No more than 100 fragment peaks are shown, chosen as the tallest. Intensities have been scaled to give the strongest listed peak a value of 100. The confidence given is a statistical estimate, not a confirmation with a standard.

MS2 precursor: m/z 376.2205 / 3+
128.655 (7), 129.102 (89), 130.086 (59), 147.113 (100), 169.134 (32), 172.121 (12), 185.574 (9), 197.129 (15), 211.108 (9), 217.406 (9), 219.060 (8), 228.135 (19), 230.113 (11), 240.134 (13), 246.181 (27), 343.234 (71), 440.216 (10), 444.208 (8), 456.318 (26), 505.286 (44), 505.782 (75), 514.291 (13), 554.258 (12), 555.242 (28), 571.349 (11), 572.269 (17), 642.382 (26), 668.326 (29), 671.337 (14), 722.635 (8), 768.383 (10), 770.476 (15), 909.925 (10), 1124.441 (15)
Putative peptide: VQEKADIPVK
Reliability: 0.99
Modifications: none
Chemical formula: C50H87N13O16
Bond coverage: 9 of 9
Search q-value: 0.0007
Protein match: Activity-dependent neuroprotector homeobox protein (ADNP, Q9H2P0)
Protein positions: 597-606
Stretches of unproven order: none
Assignments:
129.10,y1-H2O
130.09,y1-NH3
147.11,y1
169.13,int(PV-CO)
172.12,y3²⁺
197.13,int(PV)
211.11,b2-NH3
228.14,b2
246.18,y2
343.23,y3
444.21,int(EKAD)
456.32,y4
505.29,y9-H2O²⁺
505.78,y9-NH3²⁺
514.29,y9²⁺
571.35,y5
642.38,y6
671.34,b6
770.48,y7

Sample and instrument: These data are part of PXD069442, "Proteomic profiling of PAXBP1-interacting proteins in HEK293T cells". Species of origin: Homo sapiens. Recorded for this sample: strain: HEK293T; material: cells; extract: in-gel tryptic digest of gel slices. The proteins underwent trypsin digestion. Recorded with HCD fragmentation (instrument: Orbitrap Fusion).